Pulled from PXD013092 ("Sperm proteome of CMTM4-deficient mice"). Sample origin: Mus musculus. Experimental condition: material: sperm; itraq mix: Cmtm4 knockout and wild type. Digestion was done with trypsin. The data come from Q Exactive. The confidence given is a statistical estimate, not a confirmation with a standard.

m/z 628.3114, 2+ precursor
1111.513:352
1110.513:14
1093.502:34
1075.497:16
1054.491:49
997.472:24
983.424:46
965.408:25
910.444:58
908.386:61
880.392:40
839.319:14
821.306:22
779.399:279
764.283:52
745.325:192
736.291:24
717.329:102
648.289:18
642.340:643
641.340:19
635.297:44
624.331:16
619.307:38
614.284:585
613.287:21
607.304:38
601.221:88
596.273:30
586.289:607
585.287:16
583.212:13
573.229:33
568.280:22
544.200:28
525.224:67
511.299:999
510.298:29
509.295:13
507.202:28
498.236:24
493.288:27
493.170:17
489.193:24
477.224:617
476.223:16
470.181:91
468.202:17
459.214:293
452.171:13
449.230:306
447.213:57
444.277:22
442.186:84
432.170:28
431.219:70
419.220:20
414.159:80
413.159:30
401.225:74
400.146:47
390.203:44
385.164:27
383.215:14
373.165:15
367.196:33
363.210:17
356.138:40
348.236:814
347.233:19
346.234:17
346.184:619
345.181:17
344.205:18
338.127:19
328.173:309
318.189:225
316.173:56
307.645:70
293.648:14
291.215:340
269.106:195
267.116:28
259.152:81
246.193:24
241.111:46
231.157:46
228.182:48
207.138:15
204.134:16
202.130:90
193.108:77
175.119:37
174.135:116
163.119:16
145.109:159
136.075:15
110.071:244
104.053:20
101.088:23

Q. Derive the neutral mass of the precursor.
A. The neutral mass is 1254.608 Da, from (m/z − 1.00728) × 2.

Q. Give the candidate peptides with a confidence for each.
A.
1) (+144.10)-GGSMHMYGK(+144.10) [99%]

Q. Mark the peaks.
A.
immonium M 104.053
immonium H 110.071
immonium Y 136.075
tag ion 145.109
a1 174.135
b1 202.130
a2 231.157
internal MH-CO 241.111
b2 259.152
internal MH 269.106
y1 291.215
b5 2+ 307.645
a3 318.189
b3-H2O 328.173
internal SMH-H2O 338.127
b3 346.184
y2 348.236
internal SMH 356.138
b6 2+ 373.165
y5 2+ 390.203
internal MHM 400.146
internal GSMH 413.159
internal HMY 432.170
y6-NH3 2+ 447.213
a4 449.230
b4-H2O 459.214
b4 477.224
internal HMYG 489.193
y3-H2O 493.288
y3 511.299
a5 586.289
b5-H2O 596.273
b5 614.284
prec-H2O 2+ 619.307
y4-H2O 624.331
y4 642.340
a6 717.329
b6 745.325
y5 779.399
a7 880.392
b7 908.386
y6 910.444
b8 965.408
y7 997.472
y8 1054.491